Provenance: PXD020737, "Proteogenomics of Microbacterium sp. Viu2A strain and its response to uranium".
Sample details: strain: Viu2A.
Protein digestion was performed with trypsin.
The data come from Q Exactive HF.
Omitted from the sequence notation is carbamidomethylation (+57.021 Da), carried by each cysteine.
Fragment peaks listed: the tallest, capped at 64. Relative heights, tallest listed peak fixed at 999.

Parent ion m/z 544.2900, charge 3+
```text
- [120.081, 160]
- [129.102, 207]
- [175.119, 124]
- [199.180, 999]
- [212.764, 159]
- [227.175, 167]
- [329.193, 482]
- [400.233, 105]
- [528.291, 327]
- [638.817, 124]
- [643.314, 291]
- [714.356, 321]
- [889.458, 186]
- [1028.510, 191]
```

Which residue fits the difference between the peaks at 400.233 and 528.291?
For a gap of 128.058, the match is glutamine (Q), with residue mass 128.059.

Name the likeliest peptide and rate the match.
LLQTFADKADQAPGR
Estimated confidence: very strong

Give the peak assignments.
y1	175.119
y3	329.193
y4	400.233
y5	528.291
y6	643.314
y7	714.356
y10	1028.510
y12(2+)	638.817
b2	227.175
a2	199.180
imm. F	120.081

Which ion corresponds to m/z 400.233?
The m/z 400.233 peak is y4, meaning the last 4 residues (APGR), charge 1+.

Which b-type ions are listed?
b2.

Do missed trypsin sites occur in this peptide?
The sequence shows 1: after K8.

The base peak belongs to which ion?
m/z 199.180 is a2: the first 2 residues (LL), charge 1+, minus CO.